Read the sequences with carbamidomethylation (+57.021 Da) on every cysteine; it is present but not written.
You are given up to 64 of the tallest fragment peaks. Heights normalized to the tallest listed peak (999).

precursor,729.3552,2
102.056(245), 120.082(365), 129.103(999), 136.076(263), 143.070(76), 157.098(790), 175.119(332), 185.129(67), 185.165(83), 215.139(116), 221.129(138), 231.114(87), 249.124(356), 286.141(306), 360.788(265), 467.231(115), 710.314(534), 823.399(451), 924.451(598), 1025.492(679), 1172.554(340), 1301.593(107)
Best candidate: GVEFTTLNEYER - confident, 99%
Modifications: none
Molecular formula: C64H96N16O23
Theoretical neutral mass: 1456.6834 Da
Cleavages seen: 8 of 11
Source protein: Mitochondrial import inner membrane translocase subunit Tim23 (DDB_G0286541, Q54LM9)
Species: Dictyostelium discoideum
Measured neutral mass: 1456.696 Da
Stretches of unproven order: G1-V2, N8-E9, Y10-E11
Fragment matches:
102.056(245) (Imm-E), 120.082(365) (Imm-F), 129.103(999) (a2), 136.076(263) (Imm-Y), 143.070(76) (?), 157.098(790) (b2), 175.119(332) (y1), 185.129(67) (?), 185.165(83) (?), 215.139(116) (TL internal), 221.129(138) (FT-CO internal), 231.114(87) (FT-H2O internal), 249.124(356) (FT internal), 286.141(306) (b3), 360.788(265) (?), 467.231(115) (y3), 710.314(534) (y5), 823.399(451) (y6), 924.451(598) (y7), 1025.492(679) (y8), 1172.554(340) (y9), 1301.593(107) (y10)

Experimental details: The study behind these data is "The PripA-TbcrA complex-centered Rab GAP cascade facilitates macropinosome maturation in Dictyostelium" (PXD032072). Derived from Dictyostelium discoideum. The protein sample was treated with trypsin for digestion. How were the spectra acquired? On Q Exactive, using HCD.